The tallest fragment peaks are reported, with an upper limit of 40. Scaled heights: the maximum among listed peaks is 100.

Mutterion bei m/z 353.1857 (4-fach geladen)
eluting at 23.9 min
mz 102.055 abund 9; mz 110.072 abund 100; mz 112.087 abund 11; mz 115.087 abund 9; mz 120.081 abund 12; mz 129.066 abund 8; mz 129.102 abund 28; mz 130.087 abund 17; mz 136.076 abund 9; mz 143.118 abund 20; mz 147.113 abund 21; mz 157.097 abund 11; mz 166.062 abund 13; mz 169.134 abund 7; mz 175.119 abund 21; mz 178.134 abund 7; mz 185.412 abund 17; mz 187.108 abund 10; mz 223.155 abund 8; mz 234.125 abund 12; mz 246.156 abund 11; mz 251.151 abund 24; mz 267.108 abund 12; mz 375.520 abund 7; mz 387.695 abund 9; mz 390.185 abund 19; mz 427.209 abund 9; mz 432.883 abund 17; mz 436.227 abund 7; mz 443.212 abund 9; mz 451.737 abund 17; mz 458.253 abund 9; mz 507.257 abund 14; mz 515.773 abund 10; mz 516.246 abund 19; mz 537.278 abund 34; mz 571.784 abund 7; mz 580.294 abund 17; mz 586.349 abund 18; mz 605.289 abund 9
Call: LHEQC(+57.02)RPWRK
Probability correct: 99%
Molecular formula: C61H96N22O15S
Error: -0.7 ppm
Intensity explained: 52%
From protein: Folate receptor alpha (FOLR1, P15328)
Protein positions: 53-62
Organism: Homo sapiens
Precursor neutral mass: 1408.714 Da
Order not fixed by the main ion series: C5-R6, P7-R9
Peaks accounted for:
mz,ion
110.072,Imm-H
129.102,y1-H2O+
251.151,b2+
147.113,y1+
586.349,y4+
451.737,y6++
130.087,y1-NH3+
432.883,y9+++
580.294,y8++
507.257,y7-NH3++
267.108,internal-HE
112.087,Imm-R-NH3
515.773,y7++
102.055,Imm-E
223.155,a2+
571.784,y8-NH3++

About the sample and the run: The sample is from Homo sapiens. Sample conditions: material: high-grade serous ovarian tumour tissue; clinical group: high-grade serous ovarian cancer. The sample was digested using trypsin. Fragmentation mode: HCD.